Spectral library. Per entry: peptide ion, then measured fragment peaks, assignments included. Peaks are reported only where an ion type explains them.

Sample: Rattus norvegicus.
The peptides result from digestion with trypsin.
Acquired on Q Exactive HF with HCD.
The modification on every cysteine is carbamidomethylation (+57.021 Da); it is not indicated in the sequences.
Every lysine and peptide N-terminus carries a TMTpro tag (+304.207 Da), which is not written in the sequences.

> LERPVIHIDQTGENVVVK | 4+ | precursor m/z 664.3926
#1 159.076/64 internal TG
#2 186.124/88 internal NV-CO
#3 187.071/78 internal GE
#4 214.118/57 internal NV
#5 244.093/100 internal DQ
#6 301.114/83 internal GEN
#7 305.214/173 cleaved tag
#8 352.225/69 b3++
#9 383.907/51 b7+++
#10 402.162/59 internal DQTG
#11 418.298/92 b1
#12 451.320/1000 y1
#13 459.944/330 b9+++
#14 502.630/186 b10+++
#15 506.827/155 b6++
#16 550.388/978 y2
#17 555.320/89 b12+++
#18 575.356/788 b7++
#19 598.334/54 b13+++
#20 631.899/218 b8++
#21 636.348/56 b14+++
#22 649.457/433 y3
#23 689.412/744 b9++
#24 753.441/257 b10++
#25 794.960/86 b11-H2O++
#26 803.966/57 b11++
#27 832.476/127 b12++
#28 896.997/195 b13++
#29 954.019/169 b14++
#30 1012.647/75 b6
#31 1149.706/49 b7
Est. probability: 99%

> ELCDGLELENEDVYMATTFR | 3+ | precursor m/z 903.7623
#1 120.081/145 imm F
#2 136.076/154 imm Y
#3 143.118/66 internal GL-CO
#4 158.093/71 y1-NH3
#5 171.113/39 internal GL
#6 175.119/251 y1
#7 215.139/136 internal LE-CO
#8 216.098/36 internal EN-CO
#9 221.128/67 internal TF-CO
#10 225.123/59 internal LE-H2O
#11 226.082/126 internal EN-H2O
#12 227.066/63 internal ED-H2O
#13 243.134/163 internal LE
#14 244.093/167 internal EN
#15 245.077/67 internal ED
#16 249.123/38 internal TF
#17 263.139/36 internal VY
#18 267.116/51 internal YM-CO
#19 276.065/60 internal CD
#20 295.111/43 internal YM
#21 305.161/103 y2-NH3
#22 305.214/79 cleaved tag
#23 322.187/78 y2
#24 333.086/70 internal CDG
#25 359.120/112 internal NED
#26 378.166/43 internal DVY
#27 406.208/52 y3-NH3
#28 406.262/73 a1
#29 423.235/106 y3
#30 434.257/557 b1
#31 519.346/53 a2
#32 524.283/136 y4
#33 529.331/54 b2-H2O
#34 547.341/465 b2
#35 595.320/195 y5
#36 679.377/51 a3
#37 707.372/174 b3
#38 726.361/220 y6
#39 822.399/345 b4
#40 879.420/1000 b5
#41 889.424/374 y7
#42 964.509/138 a6
#43 988.492/206 y8
#44 992.504/230 b6
#45 1093.553/43 a7
#46 1103.520/185 y9
#47 1121.547/272 b7
#48 1232.561/48 y10
#49 1346.603/74 y11
Est. probability: 99%

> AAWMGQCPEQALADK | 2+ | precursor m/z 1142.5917
#1 159.092/46 imm W
#2 199.108/57 internal PE-CO
#3 227.103/89 internal PE
#4 258.124/40 internal AW
#5 305.215/435 cleaved tag
#6 317.129/42 internal MGQ
#7 346.118/54 internal GQC
#8 348.257/238 a1
#9 355.162/189 internal PEQ
#10 376.252/837 b1
#11 387.134/85 internal CPE
#12 419.294/105 a2
#13 426.199/92 internal PEQA
#14 447.289/1000 b2
#15 451.320/707 y1
#16 515.193/55 internal QCPE
#17 566.348/291 y2
#18 605.374/328 a3
#19 633.369/628 b3
#20 637.385/337 y3
#21 736.414/55 a4
#22 750.469/147 y4
#23 764.410/274 b4
#24 821.432/150 b5
#25 821.506/143 y5
#26 921.496/74 a6
#27 932.537/45 y6-NH3
#28 949.490/177 b6
#29 949.564/35 y6
#30 1081.525/93 a7
#31 1109.520/115 b7
#32 1175.659/118 y8
Est. probability: 99%